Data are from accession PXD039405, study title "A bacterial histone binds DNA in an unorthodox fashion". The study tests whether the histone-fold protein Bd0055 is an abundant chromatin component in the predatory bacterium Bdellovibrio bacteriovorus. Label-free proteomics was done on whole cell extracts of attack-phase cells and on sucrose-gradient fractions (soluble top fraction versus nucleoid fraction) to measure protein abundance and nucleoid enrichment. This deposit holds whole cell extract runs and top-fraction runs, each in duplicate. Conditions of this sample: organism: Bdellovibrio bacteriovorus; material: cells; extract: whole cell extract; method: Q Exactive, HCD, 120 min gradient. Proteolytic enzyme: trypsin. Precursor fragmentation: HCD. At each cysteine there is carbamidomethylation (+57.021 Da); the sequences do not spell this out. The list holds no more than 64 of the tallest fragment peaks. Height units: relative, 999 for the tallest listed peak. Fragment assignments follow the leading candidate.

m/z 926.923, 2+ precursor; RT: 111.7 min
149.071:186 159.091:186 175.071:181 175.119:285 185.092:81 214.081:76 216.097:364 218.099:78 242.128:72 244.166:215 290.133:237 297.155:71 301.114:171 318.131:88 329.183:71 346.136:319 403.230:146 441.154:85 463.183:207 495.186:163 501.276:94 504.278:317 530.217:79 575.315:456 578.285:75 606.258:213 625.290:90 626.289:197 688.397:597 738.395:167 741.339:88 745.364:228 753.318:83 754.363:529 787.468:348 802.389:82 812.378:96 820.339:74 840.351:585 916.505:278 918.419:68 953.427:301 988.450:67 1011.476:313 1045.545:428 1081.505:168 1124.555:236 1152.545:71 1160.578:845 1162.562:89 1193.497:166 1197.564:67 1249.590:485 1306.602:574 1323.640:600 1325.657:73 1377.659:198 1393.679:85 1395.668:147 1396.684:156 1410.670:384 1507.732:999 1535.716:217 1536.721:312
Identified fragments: {"y2 +PK": 244.166, "y5 +SN[+0.9840]C": 606.258, "y6 +F": 753.318, "y7 +S": 840.351, "y8 +I": 953.427, "y9 +Q": 1081.505, "y10 +A": 1152.545, "y11 +P": 1249.590, "y11^2": 625.290, "y12 +G": 1306.602, "y13 +A": 1377.659, "y15 +GT": 1535.716, "b2 +WM": 318.131, "a2": 290.133, "p-17^2": 918.419, "int. PAQ": 297.155, "int. QIS": 329.183, "Imm-W": 159.091, "y15 13C": 1536.721}
Sequences that fit:
- WMGTAGPAQISFSN[+0.9840]CPK, probability 95%
Calculated mass: 1851.8284 Da
Bond coverage: 11 of 16
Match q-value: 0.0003
Species: Bdellovibrio bacteriovorus
Neutral mass: 1851.831 Da
Order not shown by the fragments: W1-M2, G3-T4, S13-C15, P16-K17
Likely co-fragmented peptide: SSGNPSYDEEVLATIDR (2+), giving b2 175.071, y1 175.119, b4 346.136, y3 403.230, y4 504.278, b6 530.217, y5 575.315, y6 688.397, y7 787.468, y8 916.505, y10 1160.578, y11 1323.640, y12 1410.670, y13 1507.732